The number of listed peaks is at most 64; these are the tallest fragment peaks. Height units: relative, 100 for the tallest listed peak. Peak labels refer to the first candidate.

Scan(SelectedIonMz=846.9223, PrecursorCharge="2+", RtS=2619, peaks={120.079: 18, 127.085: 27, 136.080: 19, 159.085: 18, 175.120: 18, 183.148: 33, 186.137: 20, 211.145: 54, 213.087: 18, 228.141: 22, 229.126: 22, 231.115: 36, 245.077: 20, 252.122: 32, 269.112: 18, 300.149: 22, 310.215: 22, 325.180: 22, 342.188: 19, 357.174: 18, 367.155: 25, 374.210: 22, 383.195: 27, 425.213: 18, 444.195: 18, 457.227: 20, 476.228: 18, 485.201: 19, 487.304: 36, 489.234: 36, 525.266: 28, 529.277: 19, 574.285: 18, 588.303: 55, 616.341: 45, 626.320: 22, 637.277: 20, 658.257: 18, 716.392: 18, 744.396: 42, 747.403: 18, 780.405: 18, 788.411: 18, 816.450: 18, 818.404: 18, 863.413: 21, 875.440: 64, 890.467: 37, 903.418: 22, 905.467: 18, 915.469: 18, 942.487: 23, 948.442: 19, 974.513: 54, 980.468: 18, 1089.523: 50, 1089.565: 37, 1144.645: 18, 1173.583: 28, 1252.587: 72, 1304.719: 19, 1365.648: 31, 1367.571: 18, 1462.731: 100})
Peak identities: 1462.731 [y12]; 1252.587 [y10]; 875.440 [y7]; 588.303 [int PLYDV]; 974.513 [y8]; 1089.523 [y9]; 616.341 [y5]; 744.396 [y6]; 489.234 [int PLYD]; 487.304 [y4]; 231.115 [b2]; 818.404 [b7]; 175.120 [y1]
Candidate sequences:
#1 VMPLYDVMQEALQR (confidence 0.99)
Modifications: none | Monoisotopic mass: 1691.8375 Da | Precursor error: -4.4 ppm | Share of listed intensity explained: 35%

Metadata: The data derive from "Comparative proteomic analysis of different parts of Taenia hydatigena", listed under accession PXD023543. The material is from Taenia hydatigena. enzyme=trypsin. MS/MS acquired on TripleTOF 5600.